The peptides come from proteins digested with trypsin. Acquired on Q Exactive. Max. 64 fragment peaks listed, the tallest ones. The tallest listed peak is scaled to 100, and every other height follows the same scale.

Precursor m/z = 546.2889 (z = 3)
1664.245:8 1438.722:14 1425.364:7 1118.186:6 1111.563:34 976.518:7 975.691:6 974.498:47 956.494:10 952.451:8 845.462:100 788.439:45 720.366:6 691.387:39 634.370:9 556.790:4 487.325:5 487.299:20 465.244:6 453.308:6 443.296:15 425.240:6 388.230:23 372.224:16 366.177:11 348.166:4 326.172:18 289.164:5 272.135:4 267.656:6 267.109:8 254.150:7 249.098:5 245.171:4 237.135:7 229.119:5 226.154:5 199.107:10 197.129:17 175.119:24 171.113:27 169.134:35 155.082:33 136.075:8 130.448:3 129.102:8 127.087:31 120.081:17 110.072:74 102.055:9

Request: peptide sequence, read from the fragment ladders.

Precursor record: m/z 546.2889 | charge 3+ | neutral mass 1635.845 Da.

Stepping through the y ions from the C-terminus, beginning from water plus a proton (19.018):
y1 175.119: +156.101 = R
y2 289.164: +114.045 = N
y3 388.230: +99.066 = V
y4 487.299: +99.069 = V
y5 634.370: +147.071 = F
y6 691.387: +57.017 = G
y7 788.439: +97.052 = P
y8 845.462: +57.023 = G
y9 974.498: +129.036 = E
y10 1111.563: +137.065 = H
From the end of the y ladder to the whole peptide (MH+): 525.29 = a gap (residues unknown)

Putting the steps together: <gap 525.29>HEGPGFVVNR. This is not a full sequence.

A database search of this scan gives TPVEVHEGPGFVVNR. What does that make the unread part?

- TPVEV: calculated 525.280, observed 525.29
Its calculated mass is 1635.837 Da, and the precursor gives 1635.845.

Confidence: 0.99
Annotation: y1 +R at 175.12, y2 +N at 289.16, y3 +V at 388.23, y4 +V at 487.30, y5 +F at 634.37, y6 +G at 691.39, y7 +P at 788.44, y8 +G at 845.46, y9 +E at 974.50, y10 +H at 1111.56, b2 +TP at 199.11, y2-NH3 at 272.14, y9-H2O at 956.49, a2 at 171.11, GP-CO internal at 127.09, GP internal at 155.08, PV-CO internal at 169.13, PV internal at 197.13, VE internal at 229.12, VH internal at 237.14, HE-H2O internal at 249.10, HE internal at 267.11, PVE internal at 326.17, EVH-H2O internal at 348.17, EVH internal at 366.18, PVEV internal at 425.24, VEVH internal at 465.24, immonium E at 102.06, immonium H at 110.07, immonium F at 120.08